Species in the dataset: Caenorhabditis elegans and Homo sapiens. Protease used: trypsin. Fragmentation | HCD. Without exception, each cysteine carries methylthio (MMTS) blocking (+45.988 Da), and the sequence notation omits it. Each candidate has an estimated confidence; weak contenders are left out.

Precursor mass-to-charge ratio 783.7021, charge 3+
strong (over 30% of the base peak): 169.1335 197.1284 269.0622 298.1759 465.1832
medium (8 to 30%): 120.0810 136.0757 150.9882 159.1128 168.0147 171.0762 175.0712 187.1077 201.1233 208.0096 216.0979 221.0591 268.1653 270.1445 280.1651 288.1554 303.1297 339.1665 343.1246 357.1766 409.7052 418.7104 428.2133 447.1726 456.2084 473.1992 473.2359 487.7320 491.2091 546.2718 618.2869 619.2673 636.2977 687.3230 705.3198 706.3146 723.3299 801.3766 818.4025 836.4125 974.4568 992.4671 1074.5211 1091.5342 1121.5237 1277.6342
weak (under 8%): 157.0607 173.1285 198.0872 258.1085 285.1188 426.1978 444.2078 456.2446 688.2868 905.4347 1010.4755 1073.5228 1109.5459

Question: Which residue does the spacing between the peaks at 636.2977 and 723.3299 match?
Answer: The residue matching the gap of 87.0322 is serine (S), residue mass 87.0320.

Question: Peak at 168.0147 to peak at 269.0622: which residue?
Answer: The match is threonine (T): gap 101.0475, residue mass 101.0477.

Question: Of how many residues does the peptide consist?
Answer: 23 residues in total.

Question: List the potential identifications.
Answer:
1. QSSGLYSLSSVVSVTSSSQPVTC 99%

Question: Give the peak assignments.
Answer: Y immonium (136.0757), int(SS-H2O) (157.0607), int(SV-CO) (159.1128), y1 (168.0147), int(PV-CO) (169.1335), int(SL-CO) (173.1285), int(SS) (175.0712), int(SV) (187.1077), int(PV) (197.1284), b2-H2O (198.0872), int(SL) (201.1233), b2 (216.0979), y2 (269.0622), int(SLS-H2O) (270.1445), int(PVT-H2O) (280.1651), b3-H2O (285.1188), int(SLS) (288.1554), int(PVT) (298.1759), b3 (303.1297), b4-NH3 (343.1246), y4-H2O (447.1726), b5-NH3 (456.2084), y4 (465.1832), b5 (473.2359), b6-H2O (618.2869), b6-NH3 (619.2673), b6 (636.2977), b7-H2O (705.3198), b7 (723.3299), b8-H2O (818.4025), b8 (836.4125), b9-H2O (905.4347), b10-H2O (992.4671), b10 (1010.4755), b11-H2O (1091.5342), b11 (1109.5459), b13-H2O (1277.6342)